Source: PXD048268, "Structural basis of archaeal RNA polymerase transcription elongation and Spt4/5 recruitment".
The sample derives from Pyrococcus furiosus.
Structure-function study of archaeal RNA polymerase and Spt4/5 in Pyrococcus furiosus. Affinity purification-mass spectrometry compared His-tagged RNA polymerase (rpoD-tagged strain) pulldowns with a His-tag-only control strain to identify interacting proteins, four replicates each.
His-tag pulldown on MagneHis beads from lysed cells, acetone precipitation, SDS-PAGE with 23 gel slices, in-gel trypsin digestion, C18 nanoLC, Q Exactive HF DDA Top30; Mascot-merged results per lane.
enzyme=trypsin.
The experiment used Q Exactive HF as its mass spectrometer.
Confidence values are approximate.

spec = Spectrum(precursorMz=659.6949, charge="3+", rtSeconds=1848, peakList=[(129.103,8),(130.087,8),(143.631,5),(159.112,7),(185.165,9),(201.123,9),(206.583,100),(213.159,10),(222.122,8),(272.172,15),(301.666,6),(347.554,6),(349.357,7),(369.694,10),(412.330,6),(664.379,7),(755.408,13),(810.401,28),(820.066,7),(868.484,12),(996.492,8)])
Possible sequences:
#1 IVDKNNAIISVGSGYAVEK (probable)
Modifications: none | Mass error: +2.5 ppm | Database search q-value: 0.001 | Protein's organism: Pyrococcus furiosus
Interpreted peaks: y(1)-H2O (129.103); y(1)-NH3 (130.087); a(2) (185.165); b(2) (213.159); b(7)-NH3(2+) (369.694); b(7) (755.408); y(8) (810.401); b(8) (868.484); y(10) (996.492)